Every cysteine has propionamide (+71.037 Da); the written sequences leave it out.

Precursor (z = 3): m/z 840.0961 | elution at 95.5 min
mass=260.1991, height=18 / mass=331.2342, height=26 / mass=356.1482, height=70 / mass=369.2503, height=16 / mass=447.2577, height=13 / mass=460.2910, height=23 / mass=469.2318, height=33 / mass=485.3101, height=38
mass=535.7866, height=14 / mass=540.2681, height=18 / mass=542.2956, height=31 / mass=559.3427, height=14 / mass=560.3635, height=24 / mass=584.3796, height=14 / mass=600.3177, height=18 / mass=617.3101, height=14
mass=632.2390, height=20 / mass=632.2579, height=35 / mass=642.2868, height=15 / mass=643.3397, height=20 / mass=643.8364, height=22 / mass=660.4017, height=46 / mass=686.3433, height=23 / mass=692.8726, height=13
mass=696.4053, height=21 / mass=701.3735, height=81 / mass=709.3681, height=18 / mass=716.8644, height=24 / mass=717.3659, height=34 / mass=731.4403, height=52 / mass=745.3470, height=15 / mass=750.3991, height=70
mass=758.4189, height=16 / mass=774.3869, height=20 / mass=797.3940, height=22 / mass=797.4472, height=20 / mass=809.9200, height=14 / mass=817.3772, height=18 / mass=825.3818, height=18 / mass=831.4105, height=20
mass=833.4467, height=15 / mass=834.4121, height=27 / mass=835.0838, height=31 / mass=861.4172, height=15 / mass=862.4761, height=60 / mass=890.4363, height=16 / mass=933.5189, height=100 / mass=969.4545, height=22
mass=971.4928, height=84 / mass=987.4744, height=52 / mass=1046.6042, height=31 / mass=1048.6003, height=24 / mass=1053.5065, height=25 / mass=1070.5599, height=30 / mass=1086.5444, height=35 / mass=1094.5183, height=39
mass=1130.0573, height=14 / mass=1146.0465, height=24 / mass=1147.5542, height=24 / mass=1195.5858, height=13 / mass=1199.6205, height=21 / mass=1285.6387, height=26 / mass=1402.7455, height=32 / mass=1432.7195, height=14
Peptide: KVNAEGSVDSVFSQVCTHLDALK
Confidence in the match: 99%
Chemical formula: C108H176N30O37S; Calculated monoisotopic mass: 2517.2533 Da; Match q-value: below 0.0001; Order not fixed by the main ion series: N3-A4, G6-S7, V8-D9, S13-Q14, L19-D20, L22-K23
Annotation: y2 +LK = 260.1991 | y3 +A = 331.2342 | y5 +LD = 559.3427 | y6 +H = 696.4053 | y7 +T = 797.4472 | y8 +C = 971.4928 | y9 +V = 1070.5599 | y9++ = 535.7866 | y11 +SQ = 1285.6387 | y11++ = 643.3397 | y12 +F = 1432.7195 | y12++ = 716.8644 | y14++ +SV = 809.9200 | y19++ = 1053.5065 | y21++ +NA = 1146.0465 | y22++ +V = 1195.5858 | y22+++ = 797.3940 | b5 = 542.2956 | b7 +GS = 686.3433 | b10 +VDS = 987.4744 | b11 +V = 1086.5444 | b12++ +F = 617.3101 | b15++ +SQV = 774.3869 | b16++ +C = 861.4172 | b20++ = 1094.5183 | b21++ +A = 1130.0573 | b10-H2O = 969.4545 | parent-NH3+++ = 834.4121 | y11++ isotope = 643.8364 | y12++ isotope = 717.3659

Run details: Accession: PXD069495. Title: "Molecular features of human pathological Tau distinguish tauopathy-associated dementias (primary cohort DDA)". Sample organism: Homo sapiens. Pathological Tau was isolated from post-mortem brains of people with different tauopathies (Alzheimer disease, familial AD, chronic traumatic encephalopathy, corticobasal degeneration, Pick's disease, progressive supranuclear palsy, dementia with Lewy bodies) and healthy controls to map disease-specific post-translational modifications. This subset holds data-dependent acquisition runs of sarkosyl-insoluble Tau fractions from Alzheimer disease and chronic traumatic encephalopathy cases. Sample details: material: cerebral cortex; clinical group: chronic traumatic encephalopathy; extract: sarkosyl-insoluble fraction. Cleaved with trypsin. Instrument | timsTOF Pro.